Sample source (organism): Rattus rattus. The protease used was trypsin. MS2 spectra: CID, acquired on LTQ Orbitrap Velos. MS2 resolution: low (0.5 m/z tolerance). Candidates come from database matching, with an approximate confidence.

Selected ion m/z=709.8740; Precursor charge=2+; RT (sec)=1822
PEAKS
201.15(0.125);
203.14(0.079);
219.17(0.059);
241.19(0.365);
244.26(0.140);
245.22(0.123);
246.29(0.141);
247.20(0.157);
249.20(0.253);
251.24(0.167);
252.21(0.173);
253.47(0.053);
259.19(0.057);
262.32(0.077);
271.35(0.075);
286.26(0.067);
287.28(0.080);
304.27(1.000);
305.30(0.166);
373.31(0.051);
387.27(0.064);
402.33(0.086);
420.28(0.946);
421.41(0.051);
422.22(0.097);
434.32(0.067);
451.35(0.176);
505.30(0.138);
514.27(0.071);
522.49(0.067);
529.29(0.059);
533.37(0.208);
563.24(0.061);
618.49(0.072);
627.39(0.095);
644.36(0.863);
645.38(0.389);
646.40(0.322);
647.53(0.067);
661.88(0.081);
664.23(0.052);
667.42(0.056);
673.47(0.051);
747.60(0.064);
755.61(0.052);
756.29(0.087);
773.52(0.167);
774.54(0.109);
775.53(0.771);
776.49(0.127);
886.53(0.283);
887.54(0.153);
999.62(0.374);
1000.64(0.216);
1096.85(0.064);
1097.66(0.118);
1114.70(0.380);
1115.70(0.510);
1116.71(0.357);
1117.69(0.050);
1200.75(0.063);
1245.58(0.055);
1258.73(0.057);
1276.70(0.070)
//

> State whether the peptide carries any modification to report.
Yes. Reportable: an iTRAQ 8-plex tag on the N-terminus.

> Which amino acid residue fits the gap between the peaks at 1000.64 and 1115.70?
The difference is 115.06, which corresponds to aspartate (D), residue mass 115.03.

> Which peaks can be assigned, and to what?
304.27 y2 +ER, 644.36 y5 +PQD, 773.52 y6 +E, 387.27 y6^2+, 886.53 y7 +L, 999.62 y8 +I, 420.28 b1 +(itraq8)-D, 533.37 b2 +I, 775.53 b4 +LE, 1000.64 b6 +PQ, 1115.70 b7 +D, 286.26 y2-H2O, 287.28 y2-NH3, 402.33 y3-NH3, 529.29 y4-H2O, 627.39 y5-NH3, 756.29 y6-NH3, 1097.66 b7-H2O, 505.30 a2, 618.49 a3, 747.60 a4, 421.41 b1 isotope, 645.38 y5 isotope, 774.54 y6 isotope, 776.49 b4 isotope, 887.54 y7 isotope, 1116.71 b7 isotope

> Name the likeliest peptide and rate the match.
(itraq8)-DILEPQDER, very strong, 99%

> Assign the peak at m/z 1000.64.
m/z 1000.64: b6, the first 6 residues (DILEPQ), charge 1+.

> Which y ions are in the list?
y2, y5, y6, y7 and y8.